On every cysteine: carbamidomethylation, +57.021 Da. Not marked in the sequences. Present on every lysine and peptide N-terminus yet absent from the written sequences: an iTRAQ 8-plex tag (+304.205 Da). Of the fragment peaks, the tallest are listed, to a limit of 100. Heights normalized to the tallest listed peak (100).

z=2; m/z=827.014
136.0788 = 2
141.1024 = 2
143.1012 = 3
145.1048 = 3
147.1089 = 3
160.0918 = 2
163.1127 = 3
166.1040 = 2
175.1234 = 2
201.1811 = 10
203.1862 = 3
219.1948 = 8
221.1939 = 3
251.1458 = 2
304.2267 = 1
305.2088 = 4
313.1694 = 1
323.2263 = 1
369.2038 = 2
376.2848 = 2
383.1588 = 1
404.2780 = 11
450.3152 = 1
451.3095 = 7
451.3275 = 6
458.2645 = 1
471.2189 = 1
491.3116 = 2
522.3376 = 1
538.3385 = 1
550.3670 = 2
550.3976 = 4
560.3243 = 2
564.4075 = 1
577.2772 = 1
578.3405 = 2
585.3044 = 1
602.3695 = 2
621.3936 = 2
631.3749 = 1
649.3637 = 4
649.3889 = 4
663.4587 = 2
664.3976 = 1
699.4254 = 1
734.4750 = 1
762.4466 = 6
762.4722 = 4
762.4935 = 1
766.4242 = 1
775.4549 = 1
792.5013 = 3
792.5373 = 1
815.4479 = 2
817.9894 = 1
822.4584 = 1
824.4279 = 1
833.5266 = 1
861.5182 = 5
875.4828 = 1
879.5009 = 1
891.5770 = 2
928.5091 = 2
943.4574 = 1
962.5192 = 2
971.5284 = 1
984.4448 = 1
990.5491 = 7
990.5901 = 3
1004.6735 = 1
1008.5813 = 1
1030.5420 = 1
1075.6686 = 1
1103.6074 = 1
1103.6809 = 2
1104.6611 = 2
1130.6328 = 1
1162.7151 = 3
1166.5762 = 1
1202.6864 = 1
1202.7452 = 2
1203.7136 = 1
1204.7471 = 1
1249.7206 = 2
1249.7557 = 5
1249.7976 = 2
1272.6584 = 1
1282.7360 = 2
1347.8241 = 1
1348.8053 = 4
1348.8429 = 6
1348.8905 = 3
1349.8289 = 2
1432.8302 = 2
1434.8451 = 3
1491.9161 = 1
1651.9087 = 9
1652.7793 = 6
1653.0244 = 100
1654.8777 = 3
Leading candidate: VSSALVEIVK
ID confidence: 0.99
Molecular formula: C61[13C]14H133N17[15N]2O21
Matched intensity: 49%
Backbone bonds with an ion: 9 of 9
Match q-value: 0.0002
Precursor neutral mass: 1652.013 Da
Order not fixed by the main ion series: none
Ion assignments:
- 451.31: y1
- 550.40: y2
- 663.46: y3
- 792.50: y4
- 891.58: y5
- 1004.67: y6
- 1162.72: y8
- 1249.76: y9
- 404.28: b1
- 491.31: b2
- 578.34: b3
- 649.39: b4
- 762.47: b5
- 861.52: b6
- 990.59: b7
- 1103.68: b8
- 1202.75: b9
- 560.32: b3-H2O
- 631.37: b4-H2O
- 376.28: a1
- 1653.02: precursor
- 305.21: whole tag

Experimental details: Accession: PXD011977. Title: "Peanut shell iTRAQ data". Organism: Arachis hypogaea. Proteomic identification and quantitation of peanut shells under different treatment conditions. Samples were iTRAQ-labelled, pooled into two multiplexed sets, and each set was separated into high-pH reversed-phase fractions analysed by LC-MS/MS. The sample: run type: fraction series; material: shell; extract: high-pH reversed-phase peptide fraction; itraq channels: mixed treatment conditions. Digest: trypsin. Instrument = TripleTOF 5600.